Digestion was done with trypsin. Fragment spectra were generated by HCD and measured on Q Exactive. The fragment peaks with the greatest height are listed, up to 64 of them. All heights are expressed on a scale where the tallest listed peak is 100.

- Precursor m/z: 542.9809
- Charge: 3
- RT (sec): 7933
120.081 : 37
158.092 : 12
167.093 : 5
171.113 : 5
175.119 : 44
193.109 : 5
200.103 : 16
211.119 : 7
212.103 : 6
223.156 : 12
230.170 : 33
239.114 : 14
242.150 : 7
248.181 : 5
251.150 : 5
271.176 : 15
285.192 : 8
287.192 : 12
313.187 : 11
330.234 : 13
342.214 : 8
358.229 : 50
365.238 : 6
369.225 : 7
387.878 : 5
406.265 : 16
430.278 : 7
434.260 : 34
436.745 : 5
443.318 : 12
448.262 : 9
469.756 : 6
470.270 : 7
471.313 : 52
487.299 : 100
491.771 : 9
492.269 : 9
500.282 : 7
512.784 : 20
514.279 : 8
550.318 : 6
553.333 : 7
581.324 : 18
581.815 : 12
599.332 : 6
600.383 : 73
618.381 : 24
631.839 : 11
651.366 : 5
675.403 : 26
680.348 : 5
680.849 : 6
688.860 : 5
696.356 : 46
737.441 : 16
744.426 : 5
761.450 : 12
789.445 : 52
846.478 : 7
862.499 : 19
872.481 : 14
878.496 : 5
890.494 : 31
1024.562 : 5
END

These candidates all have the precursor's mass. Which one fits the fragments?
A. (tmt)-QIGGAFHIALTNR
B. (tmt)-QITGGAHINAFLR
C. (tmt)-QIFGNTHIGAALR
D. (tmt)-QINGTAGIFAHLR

C = (tmt)-QIFGNTHIGAALR.

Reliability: 99%
Annotation:
- y1, 175.119
- y4, 430.278
- y5, 487.299
- y6, 600.383
- y7, 737.441
- y7 2+, 369.225
- b1, 358.229
- b2, 471.313
- b3, 618.381
- b4, 675.403
- b5, 789.445
- b6, 890.494
- b7 2+, 514.279
- b9 2+, 599.332
- y1-NH3, 158.092
- y2-NH3, 271.176
- y3-NH3, 342.214
- y5-NH3, 470.270
- b6-H2O, 872.481
- a1, 330.234
- a2, 443.318
- a5, 761.450
- a6, 862.499
- int. IG, 171.113
- int. GAA, 200.103
- int. TH-CO, 211.119
- int. HI-CO, 223.156
- int. TH, 239.114
- int. IGA, 242.150
- int. HI, 251.150
- int. IGAA, 313.187
- imm. F, 120.081
- tag ion, 230.170